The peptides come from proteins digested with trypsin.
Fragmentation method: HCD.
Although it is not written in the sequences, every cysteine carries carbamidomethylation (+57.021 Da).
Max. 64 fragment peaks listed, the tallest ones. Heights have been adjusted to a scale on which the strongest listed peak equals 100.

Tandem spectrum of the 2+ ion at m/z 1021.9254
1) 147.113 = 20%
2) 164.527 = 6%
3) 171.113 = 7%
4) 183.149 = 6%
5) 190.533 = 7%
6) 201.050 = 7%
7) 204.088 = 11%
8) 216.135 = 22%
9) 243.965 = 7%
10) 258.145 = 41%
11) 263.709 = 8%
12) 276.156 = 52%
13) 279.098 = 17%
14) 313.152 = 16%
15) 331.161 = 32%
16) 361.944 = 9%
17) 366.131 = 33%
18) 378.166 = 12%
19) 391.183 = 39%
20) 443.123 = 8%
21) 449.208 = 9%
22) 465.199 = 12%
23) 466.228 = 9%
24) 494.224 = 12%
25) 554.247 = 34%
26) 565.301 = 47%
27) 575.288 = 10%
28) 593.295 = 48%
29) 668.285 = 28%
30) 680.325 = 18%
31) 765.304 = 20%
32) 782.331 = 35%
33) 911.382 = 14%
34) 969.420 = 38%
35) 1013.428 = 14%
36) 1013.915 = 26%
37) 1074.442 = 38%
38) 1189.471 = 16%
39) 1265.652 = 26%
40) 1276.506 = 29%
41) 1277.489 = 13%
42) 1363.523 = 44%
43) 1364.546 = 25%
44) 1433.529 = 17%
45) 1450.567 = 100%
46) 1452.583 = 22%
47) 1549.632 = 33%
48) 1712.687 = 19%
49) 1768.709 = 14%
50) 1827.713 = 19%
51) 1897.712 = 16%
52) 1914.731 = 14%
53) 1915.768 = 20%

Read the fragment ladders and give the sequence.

A neutral mass of 2041.836 Da follows from the precursor at m/z 1021.9254 with charge 2+.

y ions: C-terminus first, starting mass water plus a proton (19.018):
y1 147.113: +128.095 = K
y2 276.156: +129.043 = E
y3 391.183: +115.027 = D
y4 554.247: +163.064 = Y
y5 668.285: +114.038 = N
y6 782.331: +114.046 = N
y7 911.382: +129.051 = E
y8 1074.442: +163.060 = Y
y9 1189.471: +115.029 = D
y10 1276.506: +87.035 = S
y11 1363.523: +87.017 = S
y12 1450.567: +87.044 = S
y13 1549.632: +99.065 = V
y14 1712.687: +163.055 = Y
y15 1827.713: +115.026 = D
y16 1914.731: +87.018 = S
Taking the last y ion from MH+ leaves 128.11 = K

b ions read from the N-terminal end; the starting point is a proton (1.007):
b2 216.135: +215.128 = a mass that would fit K + S
b3 331.161: +115.026 = D
b4 494.224: +163.063 = Y
b5 593.295: +99.071 = V
b6 680.325: +87.030 = S
b? 969.420: +289.095 = residues left unassigned

The assignment is KSDYVSSSDYENNYDEK, and calculation gives its mass as 2041.839 Da.

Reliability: 0.99
Marked peaks: 147.113 y1, 276.156 y2, 391.183 y3, 554.247 y4, 668.285 y5, 782.331 y6, 911.382 y7, 1074.442 y8, 1189.471 y9, 1276.506 y10, 1363.523 y11, 1450.567 y12, 1549.632 y13, 1712.687 y14, 1827.713 y15, 1914.731 y16, 216.135 b2, 331.161 b3, 494.224 b4, 593.295 b5, 680.325 b6, 969.420 b9, 258.145 y2-H2O, 765.304 y6-NH3, 1433.529 y12-NH3, 1897.712 y16-NH3, 313.152 b3-H2O, 575.288 b5-H2O, 466.228 a4, 565.301 a5, 1013.428 precursor-NH3²⁺, 279.098 internal-DY, 366.131 internal-SDY, 378.166 internal-DYV, 465.199 internal-SDYV